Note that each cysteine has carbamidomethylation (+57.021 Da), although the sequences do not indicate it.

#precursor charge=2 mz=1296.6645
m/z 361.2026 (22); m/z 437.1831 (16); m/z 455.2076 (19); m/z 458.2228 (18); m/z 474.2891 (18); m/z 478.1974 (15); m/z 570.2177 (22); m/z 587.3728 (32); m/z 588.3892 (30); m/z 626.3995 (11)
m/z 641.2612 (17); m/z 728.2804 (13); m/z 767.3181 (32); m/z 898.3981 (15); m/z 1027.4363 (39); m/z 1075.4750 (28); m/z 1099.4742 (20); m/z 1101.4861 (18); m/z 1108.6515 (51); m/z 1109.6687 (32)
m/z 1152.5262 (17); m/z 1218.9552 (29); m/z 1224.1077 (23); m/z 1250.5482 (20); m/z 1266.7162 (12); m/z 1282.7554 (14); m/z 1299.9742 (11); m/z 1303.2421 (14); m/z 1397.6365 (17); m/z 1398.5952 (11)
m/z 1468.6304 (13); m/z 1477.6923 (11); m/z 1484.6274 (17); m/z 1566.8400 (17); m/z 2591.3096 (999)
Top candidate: AYYDGASGLEAVEASPPDLVILDVK
Estimated confidence: 0.90
Elemental formula: C117H182N26O40 | Explained intensity: 16% | Cleavages seen: 11 of 24 | Organism: Caulobacter vibrioides | Measured neutral mass: 2591.314 Da | Order not shown by the fragments: A1-G5, G8-L9, A11-E13, P16-V20, D23-K25
Ions assigned:
y10 1108.6515
b10 1027.4363
y5 587.3728
y3 361.2026
b5 570.2177
y4 474.2891
b6 641.2612
b14 1397.6365
b15 1484.6274
b9 898.3981
b7 728.2804
y12 1266.7162

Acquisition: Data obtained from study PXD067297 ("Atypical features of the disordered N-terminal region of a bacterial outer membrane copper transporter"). Sampled organism(s): Caulobacter vibrioides NA1000. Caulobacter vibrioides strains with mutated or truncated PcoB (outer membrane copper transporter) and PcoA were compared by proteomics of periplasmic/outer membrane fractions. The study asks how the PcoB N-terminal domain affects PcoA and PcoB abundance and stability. The sample: strain: NA1000; medium: PYE. The peptides result from digestion with trypsin. The instrument in this experiment was timsTOF Pro.